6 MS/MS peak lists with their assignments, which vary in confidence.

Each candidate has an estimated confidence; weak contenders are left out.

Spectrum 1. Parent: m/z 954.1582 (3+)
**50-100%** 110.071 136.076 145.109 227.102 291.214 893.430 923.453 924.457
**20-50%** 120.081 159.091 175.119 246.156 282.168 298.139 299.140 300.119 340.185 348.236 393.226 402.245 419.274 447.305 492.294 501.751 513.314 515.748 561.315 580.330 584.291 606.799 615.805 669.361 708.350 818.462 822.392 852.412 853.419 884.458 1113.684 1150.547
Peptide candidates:
1. (+144.10)-MFLGDNAHLSIINEYLSQSYQK(+144.10) isolated at M+1 (85%)
Monoisotopic mass: 2858.4517 Da
Backbone bonds with an ion: 9 of 21
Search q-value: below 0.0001
Species: Mus musculus
Peak annotations: 291.21 = y1; 419.27 = y2; 669.36 = y4; 884.46 = y6; 708.35 = b5; 822.39 = b6; 893.43 = b7; 515.75 = b8²⁺; 615.81 = b10²⁺; 402.25 = y2-NH3; 606.80 = b10-H2O²⁺; 923.45 = b15-NH3²⁺; 110.07 = immonium H; 120.08 = immonium F; 136.08 = immonium Y; 145.11 = whole tag

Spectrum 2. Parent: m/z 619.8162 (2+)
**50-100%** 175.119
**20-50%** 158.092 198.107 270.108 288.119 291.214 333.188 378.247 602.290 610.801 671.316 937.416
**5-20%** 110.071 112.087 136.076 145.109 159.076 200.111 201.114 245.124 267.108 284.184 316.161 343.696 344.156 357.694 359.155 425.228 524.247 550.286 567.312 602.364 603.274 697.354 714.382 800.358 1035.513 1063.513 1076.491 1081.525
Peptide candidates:
1. (+144.10)-RHEFYGER isolated at M+1 (99%)
Monoisotopic mass: 1236.6122 Da
Backbone bonds with an ion: 5 of 7
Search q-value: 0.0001
Species: Mus musculus
Peak annotations: 175.12 = y1; 524.25 = y4; 671.32 = y5; 800.36 = y6; 937.42 = y7; 567.31 = b3; 714.38 = b4; 357.69 = b4²⁺; 1063.51 = b7; 158.09 = y1-NH3; 344.16 = y3-NH3; 550.29 = b3-NH3; 697.35 = b4-NH3; 1035.51 = a7; 610.80 = prec-NH3²⁺; 267.11 = int(HE); 110.07 = immonium H; 112.09 = immonium R-NH3; 136.08 = immonium Y; 145.11 = whole tag

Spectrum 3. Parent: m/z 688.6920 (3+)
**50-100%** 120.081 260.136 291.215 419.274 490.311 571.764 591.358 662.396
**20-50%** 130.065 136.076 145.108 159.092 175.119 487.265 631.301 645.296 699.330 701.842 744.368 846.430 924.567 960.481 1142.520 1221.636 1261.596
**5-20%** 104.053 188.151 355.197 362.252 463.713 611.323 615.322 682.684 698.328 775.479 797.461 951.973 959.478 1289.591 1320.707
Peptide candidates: none found

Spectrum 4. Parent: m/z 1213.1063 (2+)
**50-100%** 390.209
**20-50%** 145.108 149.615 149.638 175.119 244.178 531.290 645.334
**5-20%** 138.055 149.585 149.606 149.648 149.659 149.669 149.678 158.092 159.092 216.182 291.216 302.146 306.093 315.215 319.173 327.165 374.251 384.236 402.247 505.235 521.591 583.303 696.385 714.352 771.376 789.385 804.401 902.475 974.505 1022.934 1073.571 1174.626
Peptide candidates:
1. (+144.10)-VASENSGLSTC(+57.02)TVGLWIDAGSR isolated at M+1 (99%)
Monoisotopic mass: 2423.1873 Da
Backbone bonds with an ion: 15 of 21
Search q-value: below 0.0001
Species: Mus musculus
Peak annotations: 175.12 = y1; 319.17 = y3; 390.21 = y4; 505.24 = y5; 804.40 = y7; 974.51 = y9; 1073.57 = y10; 1174.63 = y11; 244.18 = b1; 315.22 = b2; 402.25 = b3; 531.29 = b4; 645.33 = b5; 789.39 = b7; 902.48 = b8; 158.09 = y1-NH3; 302.15 = y3-NH3; 384.24 = b3-H2O; 714.35 = b6-H2O; 771.38 = b7-H2O; 216.18 = a1; 374.25 = a3; 159.09 = immonium W; 145.11 = whole tag

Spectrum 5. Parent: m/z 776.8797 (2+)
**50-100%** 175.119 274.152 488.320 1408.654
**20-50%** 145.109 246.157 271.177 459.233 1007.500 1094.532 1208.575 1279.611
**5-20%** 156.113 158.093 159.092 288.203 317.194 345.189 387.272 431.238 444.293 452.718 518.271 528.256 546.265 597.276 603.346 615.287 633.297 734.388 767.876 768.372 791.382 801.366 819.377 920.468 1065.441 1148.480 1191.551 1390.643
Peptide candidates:
1. (+144.10)-EANSSWMDTVIR (99%)
Monoisotopic mass: 1551.7473 Da
Mass error: -1.6 ppm
Backbone bonds with an ion: 11 of 11
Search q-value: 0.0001
Species: Mus musculus
Peak annotations: 175.12 = y1; 288.20 = y2; 387.27 = y3; 488.32 = y4; 603.35 = y5; 734.39 = y6; 920.47 = y7; 1007.50 = y8; 1094.53 = y9; 1208.58 = y10; 1279.61 = y11; 274.15 = b1; 345.19 = b2; 459.23 = b3; 546.27 = b4; 633.30 = b5; 819.38 = b6; 1065.44 = b8; 158.09 = y1-NH3; 271.18 = y2-NH3; 1191.55 = y10-NH3; 528.26 = b4-H2O; 615.29 = b5-H2O; 801.37 = b6-H2O; 1148.48 = b9-H2O; 246.16 = a1; 317.19 = a2; 431.24 = a3; 518.27 = a4; 791.38 = a6; 767.88 = prec-H2O²⁺; 768.37 = prec-NH3²⁺; 159.09 = immonium W; 145.11 = whole tag

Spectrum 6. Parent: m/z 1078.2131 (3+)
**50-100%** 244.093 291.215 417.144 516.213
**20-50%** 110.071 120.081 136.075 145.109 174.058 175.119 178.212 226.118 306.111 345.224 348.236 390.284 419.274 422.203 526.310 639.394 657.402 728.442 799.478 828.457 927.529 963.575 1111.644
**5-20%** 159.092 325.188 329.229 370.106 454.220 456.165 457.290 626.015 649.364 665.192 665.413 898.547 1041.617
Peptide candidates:
1. (+144.10)-ALQSLAAVFSSSGYQGETDLNDAITEAGK(+144.10) isolated at M+1 (85%)
Monoisotopic mass: 3230.6187 Da
Backbone bonds with an ion: 10 of 28
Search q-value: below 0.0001
Species: Mus musculus
Peak annotations: 291.22 = y1; 348.24 = y2; 419.27 = y3; 649.36 = y5; 325.19 = y5²⁺; 329.23 = b2; 457.29 = b3; 657.40 = b5; 728.44 = b6; 799.48 = b7; 898.55 = b8; 526.31 = b4-H2O; 639.39 = b5-H2O; 120.08 = immonium F; 136.08 = immonium Y; 145.11 = whole tag

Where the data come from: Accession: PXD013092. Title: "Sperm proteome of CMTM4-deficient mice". Origin (species): Mus musculus. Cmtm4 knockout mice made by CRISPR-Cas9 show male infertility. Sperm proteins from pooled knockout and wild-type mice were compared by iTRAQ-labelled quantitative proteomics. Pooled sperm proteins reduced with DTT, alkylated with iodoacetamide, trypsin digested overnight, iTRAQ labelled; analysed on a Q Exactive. Recorded for this sample: material: sperm; itraq mix: Cmtm4 knockout and wild type. Digestion protease: trypsin. The peptides were measured on Q Exactive.